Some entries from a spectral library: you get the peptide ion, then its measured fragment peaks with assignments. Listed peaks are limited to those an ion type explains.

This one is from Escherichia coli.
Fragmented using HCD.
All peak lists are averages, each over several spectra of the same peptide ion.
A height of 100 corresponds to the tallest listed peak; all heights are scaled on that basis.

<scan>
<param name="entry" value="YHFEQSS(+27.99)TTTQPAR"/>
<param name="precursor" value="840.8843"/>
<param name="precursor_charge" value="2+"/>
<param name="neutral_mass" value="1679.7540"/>
<m_z>1380.642 1338.560 1233.572 1104.529 1087.498 976.472 889.439 832.870 832.380 831.880 774.410 759.352 705.300 673.361 577.240 572.316 549.245 471.266 448.198 343.209 326.182 301.130 285.135 273.135 257.139 175.120 136.076 120.081</m_z>
<ab>75.9 4.0 37.7 23.2 4.6 21.2 4.8 5.2 10.6 4.3 4.0 25.8 4.6 3.1 11.0 4.1 2.0 3.8 31.7 16.6 3.8 100.0 6.1 18.2 4.5 7.5 3.5 1.2</ab>
<annotation>"y12" "b11" "y11" "y10" "y10-NH3" "y9" "y8" "precursor-NH3 2+ iso1" "precursor-NH3 2+" "precursor-H2O 2+" "y7" "y13 2+" "b5" "y6" "b4" "y5" "a4" "y4" "b3" "y3" "y3-NH3" "b2" "internal HF" "a2" "internal HF-CO" "y1" "imm. Y" "imm. F"</annotation>
</scan>
Match confidence: 0.95

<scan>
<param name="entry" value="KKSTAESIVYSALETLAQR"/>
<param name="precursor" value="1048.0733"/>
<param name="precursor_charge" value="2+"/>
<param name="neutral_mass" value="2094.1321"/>
<m_z>1838.951 1450.787 1363.756 1250.674 1232.670 1151.605 1133.592 988.541 901.509 830.472 717.388 588.346 487.300 374.214 303.177 302.135 300.190 288.118 270.108 263.141 260.124 242.113 201.123 201.087 200.102 189.087 175.119 173.092 171.076</m_z>
<ab>13.6 15.9 14.3 80.0 2.6 100.0 4.0 61.5 29.8 27.6 24.3 22.0 9.8 23.5 8.8 5.5 2.7 7.7 6.0 9.4 6.7 18.1 3.3 12.7 3.0 3.9 13.2 3.3 6.8</ab>
<annotation>"y17" "y13" "y12" "y11" "y11-H2O" "y10" "y10-H2O" "y9" "y8" "y7" "y6" "y5" "y4" "y3" "y2" "internal TAE" "internal SIV" "internal AES" "internal AES-H2O" "internal VY" "internal STA" "internal STA-H2O" "internal SI" "internal AE" "internal AQ" "internal ST" "y1" "internal TA" "internal ST-H2O"</annotation>
</scan>
Match confidence: 0.99

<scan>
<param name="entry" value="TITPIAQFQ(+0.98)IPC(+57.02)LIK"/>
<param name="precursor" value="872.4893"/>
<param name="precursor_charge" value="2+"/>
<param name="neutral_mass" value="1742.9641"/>
<m_z>1428.801 1218.660 1147.621 1130.607 1019.565 743.456 714.901 630.366 410.242 316.188 282.182 215.139 197.129 187.144 147.113 130.087 129.102 120.081</m_z>
<ab>32.1 46.3 22.0 35.5 36.0 22.1 35.8 100.0 13.5 16.9 21.4 62.5 13.7 69.1 23.5 13.8 95.2 59.1</ab>
<annotation>"y12" "y10" "y9" "y9-NH3" "y8" "y6" "y12 2+" "y5" "internal PIAQ" "b3" "internal PIA" "b2" "b2-H2O" "a2" "y1" "y1-NH3" "y1-H2O" "imm. F"</annotation>
</scan>
Match confidence: 0.98